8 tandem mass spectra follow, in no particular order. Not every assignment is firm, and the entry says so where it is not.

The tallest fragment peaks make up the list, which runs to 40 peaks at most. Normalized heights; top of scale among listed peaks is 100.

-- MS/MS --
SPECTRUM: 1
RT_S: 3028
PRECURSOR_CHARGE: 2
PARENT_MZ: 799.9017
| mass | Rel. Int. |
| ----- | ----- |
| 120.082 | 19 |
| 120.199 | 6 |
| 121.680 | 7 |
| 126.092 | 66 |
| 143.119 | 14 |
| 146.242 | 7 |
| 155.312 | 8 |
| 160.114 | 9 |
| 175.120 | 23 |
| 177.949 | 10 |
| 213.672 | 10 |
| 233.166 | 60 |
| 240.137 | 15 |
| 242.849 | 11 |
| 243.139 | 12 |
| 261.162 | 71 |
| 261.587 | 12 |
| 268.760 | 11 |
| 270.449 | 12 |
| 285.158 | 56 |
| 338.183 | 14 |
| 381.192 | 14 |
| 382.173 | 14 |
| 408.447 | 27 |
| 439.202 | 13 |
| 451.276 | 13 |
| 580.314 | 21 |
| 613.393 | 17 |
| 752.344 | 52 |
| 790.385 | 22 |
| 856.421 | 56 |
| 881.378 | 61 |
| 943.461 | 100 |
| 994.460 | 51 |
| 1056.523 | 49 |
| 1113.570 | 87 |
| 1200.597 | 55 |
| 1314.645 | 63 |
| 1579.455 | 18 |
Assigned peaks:
- 120.082: immonium F
- 143.119: a1
- 175.120: y1
- 285.158: b2
- 338.183: y2
- 381.192: b3-H2O
- 382.173: b3-NH3
- 451.276: y3
- 580.314: y4
- 856.421: y6
- 943.461: y7
- 1113.570: y9
- 1200.597: y10
- 1314.645: y11
Hits:
1. [Acetyl]-KNNSGLSFEELYR | 98%
Source protein: Cullin-3 (CUL3, Q13618); Stretches of unproven order: K1-N2, G5-L6, F8-E9

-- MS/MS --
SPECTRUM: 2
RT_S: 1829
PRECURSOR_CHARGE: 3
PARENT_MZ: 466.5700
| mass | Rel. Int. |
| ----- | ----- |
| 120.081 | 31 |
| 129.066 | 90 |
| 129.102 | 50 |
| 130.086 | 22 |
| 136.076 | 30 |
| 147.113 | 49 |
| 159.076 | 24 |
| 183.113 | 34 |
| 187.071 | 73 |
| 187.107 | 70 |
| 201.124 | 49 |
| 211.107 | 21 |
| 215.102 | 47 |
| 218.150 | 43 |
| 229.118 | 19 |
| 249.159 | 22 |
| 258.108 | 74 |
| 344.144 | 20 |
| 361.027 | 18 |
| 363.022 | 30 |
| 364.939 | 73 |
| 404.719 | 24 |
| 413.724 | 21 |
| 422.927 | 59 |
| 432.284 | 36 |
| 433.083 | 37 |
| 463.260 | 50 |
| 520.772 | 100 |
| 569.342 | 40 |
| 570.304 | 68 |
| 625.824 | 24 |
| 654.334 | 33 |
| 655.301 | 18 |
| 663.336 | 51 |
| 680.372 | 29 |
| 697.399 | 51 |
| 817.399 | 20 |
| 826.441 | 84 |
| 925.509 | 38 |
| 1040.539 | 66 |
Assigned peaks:
- 129.066: b2
- 129.102: y1-H2O
- 130.086: y1-NH3
- 147.113: y1
- 159.076: int. GE-CO
- 187.071: int. GE
- 187.107: int. VD-CO
- 201.124: y2-NH3
- 211.107: int. EV-H2O
- 215.102: int. VD
- 218.150: y2
- 229.118: int. EV
- 258.108: b3
- 344.144: int. EVD
- 404.719: y7-H2O^2+
- 413.724: y7^2+
- 432.284: y4
- 463.260: y8^2+
- 520.772: y9^2+
- 569.342: y5
- 570.304: y10^2+
- 625.824: y11-H2O^2+
- 654.334: y12-H2O^2+
- 663.336: y12^2+
- 680.372: y6-NH3
- 697.399: y6
- 826.441: y7
- 925.509: y8
- 1040.539: y9
Hits:
1. AGEVDVEQHTLAK isolated at M+1 | 90%
Source protein: G2/mitotic-specific cyclin-B2 (CCNB2, O95067); Stretches of unproven order: T10-L11

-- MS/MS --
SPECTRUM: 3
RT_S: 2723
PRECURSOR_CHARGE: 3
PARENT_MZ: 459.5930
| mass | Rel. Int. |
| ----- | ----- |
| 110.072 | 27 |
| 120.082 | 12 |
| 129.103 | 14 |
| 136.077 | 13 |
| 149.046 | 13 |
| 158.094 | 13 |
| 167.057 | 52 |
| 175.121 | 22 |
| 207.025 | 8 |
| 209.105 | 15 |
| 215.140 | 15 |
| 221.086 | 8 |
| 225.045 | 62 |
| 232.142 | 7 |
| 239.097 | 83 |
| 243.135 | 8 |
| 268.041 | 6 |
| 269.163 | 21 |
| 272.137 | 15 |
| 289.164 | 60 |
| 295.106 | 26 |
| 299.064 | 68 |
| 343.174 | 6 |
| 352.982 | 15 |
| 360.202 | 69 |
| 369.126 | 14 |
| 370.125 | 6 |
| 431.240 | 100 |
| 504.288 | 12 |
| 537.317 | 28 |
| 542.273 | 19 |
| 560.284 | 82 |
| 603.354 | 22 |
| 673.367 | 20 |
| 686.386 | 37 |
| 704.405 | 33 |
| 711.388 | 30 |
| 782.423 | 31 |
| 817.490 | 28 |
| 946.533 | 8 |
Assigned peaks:
- 120.082: immonium F
- 158.094: y1-NH3
- 175.121: y1
- 215.140: int. TL
- 232.142: y2
- 243.135: int. LE
- 272.137: y3-NH3
- 289.164: y3
- 343.174: y4-NH3
- 360.202: y4
- 431.240: y5
- 504.288: b4
- 542.273: y6-H2O
- 560.284: y6
- 603.354: b5
- 673.367: y7
- 704.405: b6
- 817.490: b7
- 946.533: b8
Hits:
1. KFLDVTLEAAGGR | 99%
Source protein: Kelch-like protein 21 (KLHL21, Q9UJP4); Stretches of unproven order: K1-D4

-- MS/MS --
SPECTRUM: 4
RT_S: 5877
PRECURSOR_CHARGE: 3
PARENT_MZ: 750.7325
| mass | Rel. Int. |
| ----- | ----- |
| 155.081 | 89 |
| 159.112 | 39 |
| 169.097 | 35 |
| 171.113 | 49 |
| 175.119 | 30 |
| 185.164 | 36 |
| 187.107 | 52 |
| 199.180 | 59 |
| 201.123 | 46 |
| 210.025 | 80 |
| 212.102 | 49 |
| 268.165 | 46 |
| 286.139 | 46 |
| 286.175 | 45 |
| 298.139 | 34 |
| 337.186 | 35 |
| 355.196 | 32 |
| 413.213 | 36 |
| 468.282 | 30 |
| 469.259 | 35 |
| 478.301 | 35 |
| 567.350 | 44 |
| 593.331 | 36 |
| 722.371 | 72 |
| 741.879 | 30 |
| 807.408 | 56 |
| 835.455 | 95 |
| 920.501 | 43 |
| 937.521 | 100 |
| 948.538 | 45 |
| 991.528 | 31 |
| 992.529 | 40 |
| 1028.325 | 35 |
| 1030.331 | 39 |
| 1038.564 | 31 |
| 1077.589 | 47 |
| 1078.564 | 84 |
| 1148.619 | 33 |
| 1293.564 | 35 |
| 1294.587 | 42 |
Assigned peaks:
- 155.081: b2
- 268.165: b3
- 337.186: b4-H2O
- 355.196: b4
- 468.282: b5
- 478.301: y4
- 567.350: b6
- 593.331: y5
- 722.371: y6
- 835.455: y7
- 948.538: y8
- 1077.589: y9
- 1148.619: y10
Hits:
1. PGLSLVKEN[Deamidated]YAELLEDAFLK | 75%
2. PGLSLVKENYAELLEDAFLK isolated at M+1 | 25%
Deamidation and a 13C precursor both add about 1 Da.
Source protein: Collagen alpha-1(VI) chain (COL6A1, P12109)

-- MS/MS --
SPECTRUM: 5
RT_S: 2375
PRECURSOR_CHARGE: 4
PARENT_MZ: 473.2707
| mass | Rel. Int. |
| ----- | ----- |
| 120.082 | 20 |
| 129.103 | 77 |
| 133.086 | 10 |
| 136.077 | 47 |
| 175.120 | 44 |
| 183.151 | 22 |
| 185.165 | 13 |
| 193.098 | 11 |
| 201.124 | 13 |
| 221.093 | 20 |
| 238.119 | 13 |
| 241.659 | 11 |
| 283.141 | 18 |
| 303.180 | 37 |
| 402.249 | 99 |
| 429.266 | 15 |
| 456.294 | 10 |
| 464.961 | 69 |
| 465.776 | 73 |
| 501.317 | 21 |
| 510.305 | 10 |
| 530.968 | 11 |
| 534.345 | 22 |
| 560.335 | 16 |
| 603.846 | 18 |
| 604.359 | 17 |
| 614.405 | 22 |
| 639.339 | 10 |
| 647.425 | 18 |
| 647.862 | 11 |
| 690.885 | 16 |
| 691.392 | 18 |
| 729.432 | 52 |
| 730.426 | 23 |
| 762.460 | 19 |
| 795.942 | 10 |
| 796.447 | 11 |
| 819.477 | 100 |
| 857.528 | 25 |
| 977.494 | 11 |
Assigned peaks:
- 136.077: immonium Y
- 175.120: y1
- 201.124: int. IS
- 283.141: b3-NH3
- 303.180: y2
- 402.249: y3
- 429.266: y7^2+
- 501.317: y4
- 510.305: b5
- 530.968: y14^3+
- 560.335: y9^2+
- 603.846: y10^2+
- 614.405: y5
- 690.885: y12^2+
- 691.392: y12^2+ iso1
- 729.432: y6
- 795.942: y14^2+
- 796.447: y14^2+ iso1
- 857.528: y7
Hits:
1. NGKPISSSYVKDLVVQR | 99%
Source protein: ATP-dependent 6-phosphofructokinase, liver type (PFKL, P17858); Stretches of unproven order: N1-K3, P4-I5, Y9-V10

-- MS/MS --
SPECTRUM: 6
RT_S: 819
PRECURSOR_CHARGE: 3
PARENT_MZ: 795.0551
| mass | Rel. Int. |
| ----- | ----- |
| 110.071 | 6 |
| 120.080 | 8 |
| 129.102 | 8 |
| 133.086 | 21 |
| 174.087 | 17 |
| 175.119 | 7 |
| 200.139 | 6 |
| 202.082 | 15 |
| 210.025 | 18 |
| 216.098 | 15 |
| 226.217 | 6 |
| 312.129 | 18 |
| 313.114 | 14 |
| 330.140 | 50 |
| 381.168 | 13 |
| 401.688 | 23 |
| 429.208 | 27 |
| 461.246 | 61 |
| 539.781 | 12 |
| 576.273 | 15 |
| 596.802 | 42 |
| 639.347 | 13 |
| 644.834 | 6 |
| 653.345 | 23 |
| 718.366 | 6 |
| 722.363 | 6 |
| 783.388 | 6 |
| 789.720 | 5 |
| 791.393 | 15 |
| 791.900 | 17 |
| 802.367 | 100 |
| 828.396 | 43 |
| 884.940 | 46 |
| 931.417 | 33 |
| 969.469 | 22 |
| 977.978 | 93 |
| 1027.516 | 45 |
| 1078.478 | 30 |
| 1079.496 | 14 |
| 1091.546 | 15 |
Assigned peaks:
- 110.071: immonium H
- 120.080: immonium F
- 174.087: a2
- 175.119: y1
- 202.082: b2
- 216.098: int. SQ
- 312.129: b3-H2O
- 313.114: b3-NH3
- 330.140: b3
- 401.688: y7^2+
- 429.208: b4
- 461.246: y4
- 539.781: b9^2+
- 576.273: y5
- 596.802: b10^2+
- 644.834: b11-NH3^2+
- 653.345: b11^2+
- 718.366: b12-NH3^2+
- 791.393: b13^2+
- 791.900: b13^2+ iso1
- 802.367: y7
- 828.396: y14^2+
- 884.940: y15^2+
- 931.417: y8
- 969.469: y16-NH3^2+
- 977.978: y16^2+
- 1027.516: y17^2+
- 1078.478: y9
- 1091.546: y18^2+
Hits:
1. NSQVWLGRHNLFEPEDTGQR | 99%
Source protein: Kallikrein-2 (KLK2, P20151); Stretches of unproven order: N1-S2, G7-H9, P14-E15, T17-Q19

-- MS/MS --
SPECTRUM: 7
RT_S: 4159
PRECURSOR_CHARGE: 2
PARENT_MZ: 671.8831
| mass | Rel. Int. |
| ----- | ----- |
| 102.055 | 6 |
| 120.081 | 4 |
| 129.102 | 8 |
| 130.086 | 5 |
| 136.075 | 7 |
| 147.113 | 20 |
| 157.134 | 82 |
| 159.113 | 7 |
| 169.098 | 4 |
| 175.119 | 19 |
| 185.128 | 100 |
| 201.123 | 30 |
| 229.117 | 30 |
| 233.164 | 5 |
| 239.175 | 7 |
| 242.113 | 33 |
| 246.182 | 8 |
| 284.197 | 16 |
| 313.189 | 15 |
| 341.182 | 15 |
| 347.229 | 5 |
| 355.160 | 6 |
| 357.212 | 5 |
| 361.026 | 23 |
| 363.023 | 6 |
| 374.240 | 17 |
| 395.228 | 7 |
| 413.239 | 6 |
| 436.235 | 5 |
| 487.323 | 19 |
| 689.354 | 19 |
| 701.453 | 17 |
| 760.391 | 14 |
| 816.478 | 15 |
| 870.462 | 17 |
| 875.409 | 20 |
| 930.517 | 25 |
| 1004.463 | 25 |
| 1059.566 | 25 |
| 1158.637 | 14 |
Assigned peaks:
- 129.102: y1-H2O
- 130.086: y1-NH3
- 147.113: y1
- 157.134: a2
- 185.128: b2
- 201.123: int. VQ[Deamidated]-CO
- 229.117: int. VQ[Deamidated]
- 246.182: y2
- 284.197: b3
- 357.212: y3-NH3
- 374.240: y3
- 395.228: b4-H2O
- 413.239: b4
- 487.323: y4
- 701.453: y6
- 816.478: y7
- 930.517: y8
- 1059.566: y9
- 1158.637: y10
Hits:
1. ALVQ[Deamidated]NDTLLQVK | 99%
Source protein: Histone H1.10 (H1-10, Q92522); Stretches of unproven order: A1-L2, T7-L8

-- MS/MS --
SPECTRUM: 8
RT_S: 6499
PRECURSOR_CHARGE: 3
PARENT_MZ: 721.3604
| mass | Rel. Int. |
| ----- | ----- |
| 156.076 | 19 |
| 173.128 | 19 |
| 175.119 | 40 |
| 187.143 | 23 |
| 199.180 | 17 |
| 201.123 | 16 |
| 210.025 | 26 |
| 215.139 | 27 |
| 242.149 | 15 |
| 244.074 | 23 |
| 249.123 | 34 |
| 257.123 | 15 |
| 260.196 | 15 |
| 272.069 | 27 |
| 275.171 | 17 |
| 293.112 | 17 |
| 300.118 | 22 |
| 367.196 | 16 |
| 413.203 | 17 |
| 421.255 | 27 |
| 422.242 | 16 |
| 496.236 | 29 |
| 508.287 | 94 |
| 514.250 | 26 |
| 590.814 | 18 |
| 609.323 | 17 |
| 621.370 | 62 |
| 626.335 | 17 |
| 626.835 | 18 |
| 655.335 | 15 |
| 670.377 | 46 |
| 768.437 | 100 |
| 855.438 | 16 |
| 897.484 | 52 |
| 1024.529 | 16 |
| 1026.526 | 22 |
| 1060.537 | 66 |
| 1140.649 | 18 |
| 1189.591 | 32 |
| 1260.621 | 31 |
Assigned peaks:
- 173.128: int. LS-CO
- 175.119: y1
- 187.143: int. TI-CO
- 201.123: int. LS
- 215.139: int. TI
- 293.112: int. EY
- 300.118: b3-H2O
- 413.203: b4-H2O
- 421.255: y3
- 508.287: y4
- 514.250: b5-H2O
- 621.370: y5
- 768.437: y6
- 897.484: y7
- 1060.537: y8
- 1189.591: y9
- 1260.621: y10
Hits:
1. ESTITLQ[Deamidated]QAEYEFLSFVR | 40%
2. ESTITLQQ[Deamidated]AEYEFLSFVR | 35%
3. ESTITLQQAEYEFLSFVR isolated at M+1 | 20%
Source protein: Oligoribonuclease, mitochondrial (REXO2, Q9Y3B8)

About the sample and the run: Organism(s): Homo sapiens. The protease here was trypsin. These are HCD spectra.